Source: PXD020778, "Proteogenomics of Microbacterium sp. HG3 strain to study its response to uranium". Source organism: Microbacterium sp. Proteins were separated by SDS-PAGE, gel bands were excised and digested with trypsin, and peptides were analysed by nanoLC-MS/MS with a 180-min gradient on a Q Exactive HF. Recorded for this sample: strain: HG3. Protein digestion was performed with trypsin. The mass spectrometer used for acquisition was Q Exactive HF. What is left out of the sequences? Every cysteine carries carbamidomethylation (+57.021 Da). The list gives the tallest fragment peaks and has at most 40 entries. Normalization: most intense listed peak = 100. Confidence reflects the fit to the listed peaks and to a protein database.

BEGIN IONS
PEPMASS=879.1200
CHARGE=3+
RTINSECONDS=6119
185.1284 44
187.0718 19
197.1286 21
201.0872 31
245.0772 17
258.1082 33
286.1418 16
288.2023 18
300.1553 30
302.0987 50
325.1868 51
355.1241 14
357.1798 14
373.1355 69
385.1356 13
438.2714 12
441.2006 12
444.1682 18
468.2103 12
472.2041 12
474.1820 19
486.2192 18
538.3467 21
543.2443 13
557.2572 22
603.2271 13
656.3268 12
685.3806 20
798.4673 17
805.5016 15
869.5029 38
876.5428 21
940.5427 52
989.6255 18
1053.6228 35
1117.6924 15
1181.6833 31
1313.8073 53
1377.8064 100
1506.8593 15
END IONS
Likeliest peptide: ALDGEAVDESAAEPVQLAALM[Oxidation]HLLR
Match confidence: 65%
Other possibilities: ALDGEAVEESAGEPVQLAALM[Oxidation]HLLR [35%]
Marked peaks (top candidate):
- y2, 288.2023
- y4, 538.3467
- y5, 685.3806
- y6, 798.4673
- y7, 869.5029
- y8, 940.5427
- y9, 1053.6228
- y10, 1181.6833
- y12, 1377.8064
- y13, 1506.8593
- b2, 185.1284
- b3, 300.1553
- b4, 357.1798
- b5, 486.2192
- b6, 557.2572
- b7, 656.3268
- y7-CH4SO, 805.5016
- y8-CH4SO, 876.5428
- y9-CH4SO, 989.6255
- y10-CH4SO, 1117.6924
- y12-CH4SO, 1313.8073
- b5-H2O, 468.2103
- int GE, 187.0718
- int PV, 197.1286
- int EA, 201.0872
- int DE, 245.0772
- int GEA, 258.1082
- int LDG, 286.1418
- int DGE, 302.0987
- int PVQ, 325.1868
- int DGEA, 373.1355
- int PVQL, 438.2714